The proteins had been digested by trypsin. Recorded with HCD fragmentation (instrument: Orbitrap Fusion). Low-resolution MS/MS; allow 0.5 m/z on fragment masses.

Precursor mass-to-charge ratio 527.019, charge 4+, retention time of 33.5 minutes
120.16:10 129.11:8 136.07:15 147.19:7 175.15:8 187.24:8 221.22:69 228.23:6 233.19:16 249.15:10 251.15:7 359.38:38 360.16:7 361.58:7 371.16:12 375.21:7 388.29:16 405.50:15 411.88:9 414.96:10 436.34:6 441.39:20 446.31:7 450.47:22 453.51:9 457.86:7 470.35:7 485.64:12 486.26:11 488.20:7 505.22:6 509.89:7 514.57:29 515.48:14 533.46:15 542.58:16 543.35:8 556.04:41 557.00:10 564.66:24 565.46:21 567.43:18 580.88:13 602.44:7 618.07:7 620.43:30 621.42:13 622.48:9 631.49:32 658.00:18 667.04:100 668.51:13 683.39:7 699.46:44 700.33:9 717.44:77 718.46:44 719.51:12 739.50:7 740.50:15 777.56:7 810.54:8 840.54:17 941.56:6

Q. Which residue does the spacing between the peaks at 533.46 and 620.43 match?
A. Taking the difference yields 86.97, in agreement with serine (S), residue mass 87.03.

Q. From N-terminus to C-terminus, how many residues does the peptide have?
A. Residues: 21.

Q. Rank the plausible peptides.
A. LHHPAQGSAAGTPYPSSASLR, 0.99

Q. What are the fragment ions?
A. 717.44 y(7), 699.46 y(7)-H2O, 718.46 y(7) iso1, 556.04 b(12)-H2O 2+, 359.38 y(7) 2+, 620.43 y(6), 514.57 b(11) 2+, 450.47 b(9) 2+, 233.19 b(2)-H2O, 388.29 b(3), 533.46 y(5), 136.07 immonium Y, 621.42 y(6) iso1, 414.96 b(8) 2+, 700.33 y(7)-H2O iso1, 175.15 y(1), 251.15 b(2), 375.21 y(3), 602.44 y(6)-H2O, 446.31 y(4)

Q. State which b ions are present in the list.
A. b2, b3, b8, b9 and b11.

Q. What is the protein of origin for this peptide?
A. Protein diaphanous homolog 3 (DIAPH3, Q9NSV4), residues 8 to 28.